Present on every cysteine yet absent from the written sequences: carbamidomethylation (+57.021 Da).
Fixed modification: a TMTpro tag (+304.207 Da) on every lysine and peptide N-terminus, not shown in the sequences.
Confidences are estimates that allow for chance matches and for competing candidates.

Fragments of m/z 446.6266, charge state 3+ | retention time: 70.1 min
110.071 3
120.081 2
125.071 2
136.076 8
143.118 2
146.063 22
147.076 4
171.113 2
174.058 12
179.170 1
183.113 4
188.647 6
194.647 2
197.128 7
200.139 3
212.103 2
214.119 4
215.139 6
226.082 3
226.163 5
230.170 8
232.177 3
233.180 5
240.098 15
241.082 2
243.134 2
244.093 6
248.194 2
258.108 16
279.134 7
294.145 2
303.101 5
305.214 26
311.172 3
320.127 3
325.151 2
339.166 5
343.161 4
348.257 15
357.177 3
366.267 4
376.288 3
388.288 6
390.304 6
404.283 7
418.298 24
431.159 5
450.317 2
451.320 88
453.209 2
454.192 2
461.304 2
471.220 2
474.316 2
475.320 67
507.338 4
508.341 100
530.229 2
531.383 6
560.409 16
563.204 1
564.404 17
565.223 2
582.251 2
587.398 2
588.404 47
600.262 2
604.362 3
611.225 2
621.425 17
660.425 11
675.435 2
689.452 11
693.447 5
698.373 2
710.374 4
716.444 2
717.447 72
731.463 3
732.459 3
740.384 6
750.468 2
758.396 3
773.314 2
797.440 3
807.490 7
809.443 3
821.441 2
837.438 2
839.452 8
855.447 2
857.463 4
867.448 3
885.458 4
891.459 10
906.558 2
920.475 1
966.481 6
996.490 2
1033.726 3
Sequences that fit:
#1 LGLELGK (50%)
#2 LGIEIGK (50%)
Leucine and isoleucine cannot be told apart here.
Observed mass: 1336.858 Da
Peaks accounted for, taking the likeliest candidate: 143.118 internal GL-CO, 171.113 internal GL, 215.139 internal LE-CO, 226.163 y1²⁺, 243.134 internal LE, 305.214 whole tag, 390.304 a1, 418.298 b1, 451.320 y1, 475.320 b2, 508.341 y2, 560.409 a3, 588.404 b3, 621.425 y3, 689.452 a4, 717.447 b4, 732.459 y4-H2O, 750.468 y4

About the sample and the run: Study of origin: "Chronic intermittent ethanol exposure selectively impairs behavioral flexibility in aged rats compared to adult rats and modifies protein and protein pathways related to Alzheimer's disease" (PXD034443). The sample derives from Rattus norvegicus. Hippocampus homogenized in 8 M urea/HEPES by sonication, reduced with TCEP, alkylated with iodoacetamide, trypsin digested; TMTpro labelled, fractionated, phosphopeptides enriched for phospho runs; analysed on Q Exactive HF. The sample: material: hippocampus; time: aged (70 weeks old at start); tmt mix: ethanol gavage and water gavage rats; fraction: 12. The protein sample was treated with trypsin for digestion. Instrument of acquisition: Q Exactive HF.